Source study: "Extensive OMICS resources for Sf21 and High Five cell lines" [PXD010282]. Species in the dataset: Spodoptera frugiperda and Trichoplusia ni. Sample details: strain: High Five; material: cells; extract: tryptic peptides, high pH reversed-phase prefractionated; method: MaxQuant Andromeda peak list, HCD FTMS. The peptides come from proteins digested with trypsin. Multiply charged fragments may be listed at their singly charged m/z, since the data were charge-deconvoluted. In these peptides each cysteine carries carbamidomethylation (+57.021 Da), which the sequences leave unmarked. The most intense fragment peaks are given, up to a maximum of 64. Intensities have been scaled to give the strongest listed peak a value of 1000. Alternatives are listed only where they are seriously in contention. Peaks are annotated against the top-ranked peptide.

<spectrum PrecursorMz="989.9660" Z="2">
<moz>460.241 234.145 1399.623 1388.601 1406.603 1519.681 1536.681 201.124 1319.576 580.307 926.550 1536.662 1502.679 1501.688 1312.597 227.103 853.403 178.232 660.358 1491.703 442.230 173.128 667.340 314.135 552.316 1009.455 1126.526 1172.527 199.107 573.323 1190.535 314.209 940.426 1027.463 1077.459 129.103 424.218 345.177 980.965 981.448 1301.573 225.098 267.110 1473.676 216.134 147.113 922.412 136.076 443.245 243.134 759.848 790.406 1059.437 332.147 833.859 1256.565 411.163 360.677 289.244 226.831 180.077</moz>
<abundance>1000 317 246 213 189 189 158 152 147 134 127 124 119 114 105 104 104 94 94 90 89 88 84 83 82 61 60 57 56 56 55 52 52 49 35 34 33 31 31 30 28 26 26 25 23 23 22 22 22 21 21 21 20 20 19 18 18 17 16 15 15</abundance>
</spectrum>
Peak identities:
| m/z | ion |
|---|---|
| 460.24 | y4 |
| 234.15 | y2 |
| 1399.62 | y13 |
| 1388.60 | b13-H2O |
| 1406.60 | b13 |
| 1519.68 | b14 |
| 1536.68 | y14 |
| 201.12 | b2 |
| 1319.58 | b12 |
| 580.31 | b5 |
| 1502.68 | b14-H2O iso1 |
| 1501.69 | b14-H2O |
| 1312.60 | y12 |
| 227.10 | int PE |
| 853.40 | b8 |
| 660.36 | y6 |
| 1491.70 | a14 |
| 442.23 | y4-H2O |
| 173.13 | a2 |
| 667.34 | b6 |
| 314.14 | int PES |
| 552.32 | a5 |
| 1009.46 | b10-H2O |
| 1126.53 | y10 |
| 1172.53 | b11-H2O |
| 199.11 | int PE-CO |
| 573.32 | y5 |
| 1190.54 | b11 |
| 314.21 | b3 |
| 940.43 | b9 |
| 1027.46 | b10 |
| 129.10 | y1-H2O |
| 345.18 | y3-H2O |
| 980.97 | precursor-H2O++ |
| 981.45 | precursor-NH3++ |
| 1301.57 | b12-H2O |
| 225.10 | int HS |
| 267.11 | int EH |
| 216.13 | y2-H2O |
| 147.11 | y1 |
| 136.08 | imm(Y) |
| 443.25 | b4 |
| 243.13 | int LE |
| 759.85 | y14-H2O++ |
| 411.16 | int EHSG |
Potential peptides:
- SLLEHSGESSYESLPESK (prob. 0.99)
Molecular formula: C84H131N21O34 | Intensity explained: 88% | Bond coverage: 14 of 17 | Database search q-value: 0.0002 | Source protein: Ubiquitin carboxyl-terminal hydrolase (LOC113503645, A0A7E5WL51) | Organism: Trichoplusia ni | Measured neutral mass: 1977.917 Da | Residues whose order the peaks leave open: S1-L2, G7-E8, P15-E16